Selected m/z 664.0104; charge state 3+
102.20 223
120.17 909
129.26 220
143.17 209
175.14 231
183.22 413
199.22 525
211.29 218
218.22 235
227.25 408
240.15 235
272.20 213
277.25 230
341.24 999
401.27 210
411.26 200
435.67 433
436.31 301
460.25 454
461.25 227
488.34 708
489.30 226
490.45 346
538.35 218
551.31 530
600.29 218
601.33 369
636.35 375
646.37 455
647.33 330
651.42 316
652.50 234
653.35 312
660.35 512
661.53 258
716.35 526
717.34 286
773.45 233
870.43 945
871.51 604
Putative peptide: (+26.02)-SLNFLDFEQPIAELEAK
Est. probability: 90%
Alternative assignments: -
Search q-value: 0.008; Neutral mass: 1989.009 Da; Stretches of unproven order: S1-L2, F7-Q9, A12-E13, L14-E15, A16-K17
Ion assignments: 120.17 immonium F, 199.22 a2, 218.22 y2, 227.25 b2, 341.24 b3, 435.67 y8(2+), 460.25 y4, 488.34 b4, 489.30 b4 iso1, 600.29 b10-H2O(2+), 601.33 b5, 660.35 y6, 661.53 y6 iso1, 716.35 b6, 717.34 b6 iso1, 773.45 y7, 870.43 y8, 871.51 y8 iso1

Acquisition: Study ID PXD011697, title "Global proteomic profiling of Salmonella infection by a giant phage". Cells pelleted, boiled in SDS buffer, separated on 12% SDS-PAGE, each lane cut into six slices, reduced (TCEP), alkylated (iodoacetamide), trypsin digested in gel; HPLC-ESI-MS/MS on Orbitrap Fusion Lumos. Sample details: organism: Salmonella enterica serovar Typhimurium; material: cells; medium: M9CA medium with glucose. The enzyme used for digestion was trypsin. Which instrument? Orbitrap Fusion Lumos. Fragments were measured at unit resolution, so match them within 0.5 m/z.